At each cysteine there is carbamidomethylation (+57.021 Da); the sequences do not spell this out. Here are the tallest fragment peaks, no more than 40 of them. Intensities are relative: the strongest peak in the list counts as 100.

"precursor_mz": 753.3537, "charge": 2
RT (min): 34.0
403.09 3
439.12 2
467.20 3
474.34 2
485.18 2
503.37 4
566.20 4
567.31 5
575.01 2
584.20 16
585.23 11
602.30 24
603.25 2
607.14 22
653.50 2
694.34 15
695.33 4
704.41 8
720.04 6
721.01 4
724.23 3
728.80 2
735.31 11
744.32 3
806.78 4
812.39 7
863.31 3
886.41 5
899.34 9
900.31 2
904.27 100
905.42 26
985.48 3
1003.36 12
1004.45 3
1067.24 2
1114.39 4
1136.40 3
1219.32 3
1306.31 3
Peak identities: {"439.12": "y3", "607.14": "y5", "694.34": "y6", "904.27": "y8", "1003.36": "y9", "1219.32": "y11", "602.30": "b6", "812.39": "b8", "899.34": "b9", "1067.24": "b11", "886.41": "y8-18", "985.48": "y9-18", "1114.39": "y10-18", "485.18": "b5-18", "584.20": "b6-18", "1136.40": "b12-98", "744.32": "prec-18(2+)", "603.25": "b6 isotope", "695.33": "y6 isotope", "900.31": "b9 isotope", "1004.45": "y9 isotope"}
Suggested sequence: AQSSEVPLSPAS[Phospho]PR
Chance of being right: 0.99
Modifications: phosphorylation on S12 | Elemental formula: C60H101N18O25P | Mass error: +0.4 ppm | Bond coverage: 6 of 13 | Source protein: Serine/threonine-protein kinase WNK3 (Wnk3, Q80XP9) | Organism: Mus musculus | Neutral mass: 1504.693 Da | Residues whose order the peaks leave open: A1-S3, S4-E5, P7-L8, P10-A11, S12-R14

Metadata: The specimen is from Mus musculus. Sample conditions: run type: fraction series; material: testis; extract: phosphopeptides, SCX-IMAC enrichment; fraction: 4. Digestion protease: trypsin. Setup: LTQ Orbitrap, CID. Fragment tolerance: 0.5 m/z.